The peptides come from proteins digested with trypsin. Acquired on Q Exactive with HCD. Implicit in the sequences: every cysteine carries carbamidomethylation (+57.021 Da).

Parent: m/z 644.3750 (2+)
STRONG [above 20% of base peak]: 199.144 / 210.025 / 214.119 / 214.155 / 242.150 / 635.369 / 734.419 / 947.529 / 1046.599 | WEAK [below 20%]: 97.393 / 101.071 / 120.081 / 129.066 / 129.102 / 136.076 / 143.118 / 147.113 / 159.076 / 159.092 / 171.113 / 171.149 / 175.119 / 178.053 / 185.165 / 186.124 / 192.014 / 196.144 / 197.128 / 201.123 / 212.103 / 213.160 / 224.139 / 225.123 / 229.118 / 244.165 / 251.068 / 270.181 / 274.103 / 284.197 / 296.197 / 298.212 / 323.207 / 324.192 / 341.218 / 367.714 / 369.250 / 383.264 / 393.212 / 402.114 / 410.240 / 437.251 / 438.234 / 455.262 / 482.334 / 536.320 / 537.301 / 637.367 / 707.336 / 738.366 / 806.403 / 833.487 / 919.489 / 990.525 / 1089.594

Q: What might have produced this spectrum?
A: {"QLVNVPSYIVR": 0.99}

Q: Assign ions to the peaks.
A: 175.12 -> y1; 637.37 -> y5; 734.42 -> y6; 367.71 -> y6++; 833.49 -> y7; 947.53 -> y8; 1046.60 -> y9; 242.15 -> b2; 341.22 -> b3; 455.26 -> b4; 224.14 -> b2-H2O; 225.12 -> b2-NH3; 323.21 -> b3-H2O; 324.19 -> b3-NH3; 437.25 -> b4-H2O; 438.23 -> b4-NH3; 536.32 -> b5-H2O; 537.30 -> b5-NH3; 101.07 -> a1; 214.16 -> a2; 635.37 -> parent-H2O++; 185.17 -> internal-LV-CO; 186.12 -> internal-VN-CO; 197.13 -> internal-VP; 213.16 -> internal-LV; 214.12 -> internal-VN; 410.24 -> internal-VNVP; 136.08 -> imm(Y)

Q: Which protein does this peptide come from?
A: Small ribosomal subunit protein uS4 (PLOB_00035779, A0ABN8N0D0), residues 174 to 184.

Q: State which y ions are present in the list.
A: y1, y5, y6, y7, y8 and y9.

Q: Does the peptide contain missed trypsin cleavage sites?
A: No site was missed.